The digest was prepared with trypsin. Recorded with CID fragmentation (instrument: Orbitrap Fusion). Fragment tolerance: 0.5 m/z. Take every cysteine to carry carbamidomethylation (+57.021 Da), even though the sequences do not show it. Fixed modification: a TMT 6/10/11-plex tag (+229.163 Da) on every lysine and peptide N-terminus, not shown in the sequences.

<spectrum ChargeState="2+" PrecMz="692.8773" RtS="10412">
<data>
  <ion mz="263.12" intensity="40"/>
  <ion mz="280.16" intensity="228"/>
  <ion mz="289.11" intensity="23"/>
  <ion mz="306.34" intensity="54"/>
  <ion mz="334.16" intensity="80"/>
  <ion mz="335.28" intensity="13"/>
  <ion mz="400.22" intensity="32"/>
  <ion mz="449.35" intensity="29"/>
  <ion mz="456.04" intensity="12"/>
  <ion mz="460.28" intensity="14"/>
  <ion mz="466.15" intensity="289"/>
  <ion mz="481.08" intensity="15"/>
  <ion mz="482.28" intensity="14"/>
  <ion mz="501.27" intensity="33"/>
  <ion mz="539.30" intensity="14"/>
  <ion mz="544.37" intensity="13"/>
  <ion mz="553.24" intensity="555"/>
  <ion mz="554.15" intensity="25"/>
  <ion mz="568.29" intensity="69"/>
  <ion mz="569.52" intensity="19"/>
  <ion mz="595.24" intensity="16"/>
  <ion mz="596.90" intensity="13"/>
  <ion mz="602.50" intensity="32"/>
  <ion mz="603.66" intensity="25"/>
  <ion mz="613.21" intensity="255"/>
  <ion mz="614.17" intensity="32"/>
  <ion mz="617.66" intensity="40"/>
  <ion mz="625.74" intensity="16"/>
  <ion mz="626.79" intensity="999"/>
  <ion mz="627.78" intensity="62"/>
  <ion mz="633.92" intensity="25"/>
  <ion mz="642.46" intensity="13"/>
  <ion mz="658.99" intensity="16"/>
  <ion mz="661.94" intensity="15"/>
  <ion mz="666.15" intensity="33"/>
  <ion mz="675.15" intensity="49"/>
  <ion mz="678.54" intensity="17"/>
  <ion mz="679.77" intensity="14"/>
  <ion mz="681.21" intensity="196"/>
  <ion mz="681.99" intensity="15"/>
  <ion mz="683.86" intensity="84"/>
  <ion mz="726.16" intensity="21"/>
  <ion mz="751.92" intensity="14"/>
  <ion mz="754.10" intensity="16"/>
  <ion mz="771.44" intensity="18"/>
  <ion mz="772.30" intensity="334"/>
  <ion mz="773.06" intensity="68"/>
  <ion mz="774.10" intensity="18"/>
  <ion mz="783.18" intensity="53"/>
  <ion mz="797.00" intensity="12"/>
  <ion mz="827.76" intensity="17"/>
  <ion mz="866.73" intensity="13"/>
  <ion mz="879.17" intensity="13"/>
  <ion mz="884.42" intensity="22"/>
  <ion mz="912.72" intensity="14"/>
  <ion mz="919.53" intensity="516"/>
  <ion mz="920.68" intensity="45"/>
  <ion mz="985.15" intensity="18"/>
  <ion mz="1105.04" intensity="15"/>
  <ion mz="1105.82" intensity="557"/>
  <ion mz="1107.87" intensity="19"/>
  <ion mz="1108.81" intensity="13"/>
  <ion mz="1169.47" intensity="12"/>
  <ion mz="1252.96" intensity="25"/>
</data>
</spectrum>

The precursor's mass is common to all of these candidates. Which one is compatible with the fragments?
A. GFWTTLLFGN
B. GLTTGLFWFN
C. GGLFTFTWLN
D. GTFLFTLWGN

B: GLTTGLFWFN.

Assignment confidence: 99%
Annotated peaks: y2-NH3 263.12; y2 280.16; b2 400.22; y3 466.15; b3 501.27; b4 602.50; y4 613.21; y4 M+1 614.17; prec-H2O(2+) 683.86; y5 726.16; b6 772.30; y6 783.18; y7 884.42; b7 919.53; b7 M+1 920.68; b8 1105.82